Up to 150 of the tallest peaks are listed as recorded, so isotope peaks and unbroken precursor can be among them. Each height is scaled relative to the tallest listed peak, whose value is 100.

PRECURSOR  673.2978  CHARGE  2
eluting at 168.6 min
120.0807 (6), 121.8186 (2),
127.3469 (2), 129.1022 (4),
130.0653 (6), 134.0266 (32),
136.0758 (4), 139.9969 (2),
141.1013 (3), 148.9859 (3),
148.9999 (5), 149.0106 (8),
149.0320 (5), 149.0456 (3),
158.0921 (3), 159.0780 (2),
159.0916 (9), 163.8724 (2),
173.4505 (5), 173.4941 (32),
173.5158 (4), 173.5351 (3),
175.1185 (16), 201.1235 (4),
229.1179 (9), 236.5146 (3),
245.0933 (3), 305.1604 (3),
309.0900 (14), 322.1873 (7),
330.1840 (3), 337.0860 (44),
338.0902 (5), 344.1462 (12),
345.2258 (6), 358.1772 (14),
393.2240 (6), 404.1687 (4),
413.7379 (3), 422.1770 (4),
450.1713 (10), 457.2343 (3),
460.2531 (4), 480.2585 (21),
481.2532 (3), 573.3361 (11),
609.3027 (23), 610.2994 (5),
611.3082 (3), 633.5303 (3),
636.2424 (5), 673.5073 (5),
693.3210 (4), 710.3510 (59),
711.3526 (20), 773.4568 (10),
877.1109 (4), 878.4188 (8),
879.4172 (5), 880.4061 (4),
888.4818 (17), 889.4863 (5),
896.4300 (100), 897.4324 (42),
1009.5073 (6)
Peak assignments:
175.1185	y1+ +R
322.1873	y2+ +F
393.2240	y3+ +A
480.2585	y4+ +S
609.3027	y5+ +E
710.3510	y6+ +T
896.4300	y7+ +W
1009.5073	y8+ +I
337.0860	b2+ +[Formyl]-FC[Carboxymethyl]
450.1713	b3+ +I
636.2424	b4+ +W
158.0921	y1-NH3+
305.1604	y2-NH3+
693.3210	y6-NH3+
878.4188	y7-H2O+
309.0900	a2+
422.1770	a3+
159.0780	int(SA)
120.0807	F immonium
159.0916	W immonium
338.0902	b2+ isotope
711.3526	y6+ isotope
879.4172	y7-H2O+ isotope
897.4324	y7+ isotope
First choice: [Formyl]-FC[Carboxymethyl]IWTESAFR [high]
Modified residues: formylation on the N-terminus and carboxymethylation on C2 | Formula: C62H84N14O18S | Explained intensity: 62% | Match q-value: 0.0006 | Source protein: Large ribosomal subunit protein uL4 (RPL4, P36578) | Protein's organism: Homo sapiens | Observed mass: 1344.581 Da | Residues whose order the peaks leave open: F1-C2

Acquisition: The sample originates from Homo sapiens. The enzyme used for digestion was trypsin. Acquisition was done on Orbitrap Fusion.